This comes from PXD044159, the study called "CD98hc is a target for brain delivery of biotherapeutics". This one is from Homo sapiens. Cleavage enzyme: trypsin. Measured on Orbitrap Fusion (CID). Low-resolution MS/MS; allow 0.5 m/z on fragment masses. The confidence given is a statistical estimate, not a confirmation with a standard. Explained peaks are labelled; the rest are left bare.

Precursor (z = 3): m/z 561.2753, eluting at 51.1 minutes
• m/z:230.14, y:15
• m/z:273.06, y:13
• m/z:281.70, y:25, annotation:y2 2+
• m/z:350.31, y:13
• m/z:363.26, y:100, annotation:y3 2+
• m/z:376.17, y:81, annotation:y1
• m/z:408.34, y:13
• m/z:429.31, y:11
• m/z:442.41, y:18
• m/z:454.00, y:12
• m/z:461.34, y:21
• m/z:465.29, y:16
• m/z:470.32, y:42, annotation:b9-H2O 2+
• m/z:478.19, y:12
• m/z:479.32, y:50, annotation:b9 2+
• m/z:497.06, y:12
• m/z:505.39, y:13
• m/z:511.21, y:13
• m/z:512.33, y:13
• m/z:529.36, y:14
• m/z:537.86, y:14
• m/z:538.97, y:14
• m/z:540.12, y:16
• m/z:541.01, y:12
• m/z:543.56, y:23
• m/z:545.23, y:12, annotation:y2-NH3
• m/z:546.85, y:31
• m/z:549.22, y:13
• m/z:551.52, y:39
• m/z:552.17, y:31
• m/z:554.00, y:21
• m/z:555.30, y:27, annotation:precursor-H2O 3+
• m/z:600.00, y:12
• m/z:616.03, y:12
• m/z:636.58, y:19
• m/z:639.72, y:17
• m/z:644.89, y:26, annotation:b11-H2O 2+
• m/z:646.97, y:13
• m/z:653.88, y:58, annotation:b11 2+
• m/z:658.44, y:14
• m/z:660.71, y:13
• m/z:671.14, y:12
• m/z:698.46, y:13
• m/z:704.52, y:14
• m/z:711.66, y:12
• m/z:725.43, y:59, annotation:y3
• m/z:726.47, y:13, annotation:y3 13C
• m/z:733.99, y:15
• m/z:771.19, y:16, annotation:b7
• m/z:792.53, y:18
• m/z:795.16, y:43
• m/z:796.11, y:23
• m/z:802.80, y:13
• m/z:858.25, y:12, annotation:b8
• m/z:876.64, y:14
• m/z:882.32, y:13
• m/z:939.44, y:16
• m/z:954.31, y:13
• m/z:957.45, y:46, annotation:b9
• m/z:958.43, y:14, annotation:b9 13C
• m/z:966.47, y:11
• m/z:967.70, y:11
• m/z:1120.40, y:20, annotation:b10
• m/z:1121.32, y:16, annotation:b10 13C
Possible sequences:
* FEHGGQDSVYWK(+229.16), probability 55%
Measured neutral mass: 1680.804 Da